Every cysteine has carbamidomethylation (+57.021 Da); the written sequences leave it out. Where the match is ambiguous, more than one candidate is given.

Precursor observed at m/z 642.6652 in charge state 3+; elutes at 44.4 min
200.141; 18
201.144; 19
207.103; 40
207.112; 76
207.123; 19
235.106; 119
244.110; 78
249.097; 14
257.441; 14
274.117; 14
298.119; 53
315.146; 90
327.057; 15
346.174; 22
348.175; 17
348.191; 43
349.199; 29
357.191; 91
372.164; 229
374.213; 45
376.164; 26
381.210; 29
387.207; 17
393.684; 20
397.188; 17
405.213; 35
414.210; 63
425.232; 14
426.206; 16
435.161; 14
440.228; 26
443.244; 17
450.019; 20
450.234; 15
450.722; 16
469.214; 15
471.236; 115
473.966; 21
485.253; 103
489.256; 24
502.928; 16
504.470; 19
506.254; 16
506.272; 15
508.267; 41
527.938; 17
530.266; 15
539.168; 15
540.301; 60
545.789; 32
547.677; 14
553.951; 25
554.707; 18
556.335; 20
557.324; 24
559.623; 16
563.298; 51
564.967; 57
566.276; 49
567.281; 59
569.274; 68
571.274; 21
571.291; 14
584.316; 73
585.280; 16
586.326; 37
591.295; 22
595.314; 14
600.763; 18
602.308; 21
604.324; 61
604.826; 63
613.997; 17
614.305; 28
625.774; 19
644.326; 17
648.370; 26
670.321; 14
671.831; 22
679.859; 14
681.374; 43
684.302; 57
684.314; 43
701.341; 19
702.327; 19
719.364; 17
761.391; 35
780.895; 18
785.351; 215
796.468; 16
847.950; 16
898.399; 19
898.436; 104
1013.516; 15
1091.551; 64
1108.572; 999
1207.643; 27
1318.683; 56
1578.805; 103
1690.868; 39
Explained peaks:
y10: 1108.57
internal-GWQ: 372.16
y7: 785.35
b2: 235.11
internal-GWQV: 471.24
y8: 898.44
y14: 1578.81
internal-LGWQ: 485.25
internal-LGW: 357.19
internal-WQ: 315.15
a2: 207.11
y5: 569.27
y10-NH3: 1091.55
internal-WQV: 414.21
y11²⁺ 13C: 604.83
y11²⁺: 604.32
internal-PILTD: 540.30
y6: 684.30
y12-NH3: 1318.68
a5: 563.30
b3: 348.19
y13²⁺: 761.39
b4: 405.21
y10-H2O²⁺: 545.79
y11: 1207.64
y4: 440.23
b5: 591.30
b6-NH3: 702.33
b6-H2O: 701.34
y14-H2O²⁺: 780.90
b4-H2O: 387.21
y9²⁺: 506.27
y11-H2O²⁺: 595.31
Assignment: SFLGWQVPILTDEAHGR
Probability: 99%
Modified residues: none | Molecular formula: C88H132N24O25 | Share of listed intensity explained: 65% | Bond coverage: 12 of 16 | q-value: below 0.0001 | Source protein: Aspartokinase (CCNA_00886, A0A0H3C6R1) | Protein positions: 99-115 | Organism: Caulobacter vibrioides | Measured neutral mass: 1924.974 Da | Order not shown by the fragments: S1-F2, A14-R17

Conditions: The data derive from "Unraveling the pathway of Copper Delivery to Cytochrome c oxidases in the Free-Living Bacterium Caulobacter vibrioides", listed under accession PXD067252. The origin of the sample is Caulobacter vibrioides NA1000. The sample: strain: NA1000; material: whole cells. The proteins had been digested by trypsin. Measured on timsTOF Pro.